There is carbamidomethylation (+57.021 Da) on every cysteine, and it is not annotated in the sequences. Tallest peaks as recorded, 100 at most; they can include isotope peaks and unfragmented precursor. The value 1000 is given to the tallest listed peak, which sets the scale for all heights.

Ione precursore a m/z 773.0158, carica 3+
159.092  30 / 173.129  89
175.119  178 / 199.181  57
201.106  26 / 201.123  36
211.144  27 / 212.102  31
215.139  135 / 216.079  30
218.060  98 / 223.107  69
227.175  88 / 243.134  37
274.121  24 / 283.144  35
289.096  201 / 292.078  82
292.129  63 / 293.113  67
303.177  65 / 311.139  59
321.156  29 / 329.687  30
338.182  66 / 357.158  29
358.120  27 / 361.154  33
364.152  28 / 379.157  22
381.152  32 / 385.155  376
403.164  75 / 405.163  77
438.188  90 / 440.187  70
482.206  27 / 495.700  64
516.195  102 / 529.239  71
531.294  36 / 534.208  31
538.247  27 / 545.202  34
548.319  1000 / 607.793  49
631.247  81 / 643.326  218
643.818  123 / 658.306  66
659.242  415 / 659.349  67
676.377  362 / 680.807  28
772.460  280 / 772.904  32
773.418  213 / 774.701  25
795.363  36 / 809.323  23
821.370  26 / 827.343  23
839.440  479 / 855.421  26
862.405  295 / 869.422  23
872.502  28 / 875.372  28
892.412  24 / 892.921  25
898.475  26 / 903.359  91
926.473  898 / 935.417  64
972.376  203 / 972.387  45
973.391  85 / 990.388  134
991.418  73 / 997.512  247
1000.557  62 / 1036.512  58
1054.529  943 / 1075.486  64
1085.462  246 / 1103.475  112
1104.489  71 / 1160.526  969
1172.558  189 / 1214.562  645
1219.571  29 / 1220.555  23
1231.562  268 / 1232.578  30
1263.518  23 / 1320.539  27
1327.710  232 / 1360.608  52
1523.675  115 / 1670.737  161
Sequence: YDEHNPFSICGASYQPLYR
Assignment confidence: 99%
Modifications: only the fixed ones; Chemical formula: C104H145N27O32S; Calculated monoisotopic mass: 2316.0270 Da; Precursor error: -0.6 ppm; Share of listed intensity explained: 54%; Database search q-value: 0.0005; Protein: Coatomer subunit alpha (NEMVEDRAFT_v1g187173, A7S9A4); Protein positions: 1160-1178; Organism: Nematostella vectensis; Precursor neutral mass: 2316.026 Da
Matched peaks: 173.129 = internal SI-CO | 175.119 = y1 | 201.123 = internal SI | 211.144 = internal PL | 212.102 = internal NP | 218.060 = internal CG | 274.121 = internal IC | 289.096 = internal CGA | 292.129 = internal YQ | 321.156 = y2-NH3 | 338.182 = y2 | 361.154 = internal SIC | 381.152 = internal EHN | 495.700 = b8++ | 531.294 = y4-NH3 | 545.202 = b4 | 548.319 = y4 | 607.793 = y10++ | 631.247 = a5 | 659.242 = b5 | 659.349 = y5-NH3 | 676.377 = y5 | 839.440 = y6 | 875.372 = a7 | 903.359 = b7 | 926.473 = y7 | 972.387 = b8-H2O | 990.388 = b8 | 997.512 = y8 | 1036.512 = y9-H2O | 1054.529 = y9 | 1075.486 = a9 | 1085.462 = b9-H2O | 1103.475 = b9 | 1214.562 = y10 | 1263.518 = b10 | 1320.539 = b11

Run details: The biological material was derived from Nematostella vectensis. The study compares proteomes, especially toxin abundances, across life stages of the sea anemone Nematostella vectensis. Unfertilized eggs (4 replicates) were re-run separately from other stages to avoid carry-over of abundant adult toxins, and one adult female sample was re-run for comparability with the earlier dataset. Proteins were cut into peptides with trypsin. MS instrument: Q Exactive. Fragments with a clear isotope pattern were recalculated as singly charged ions.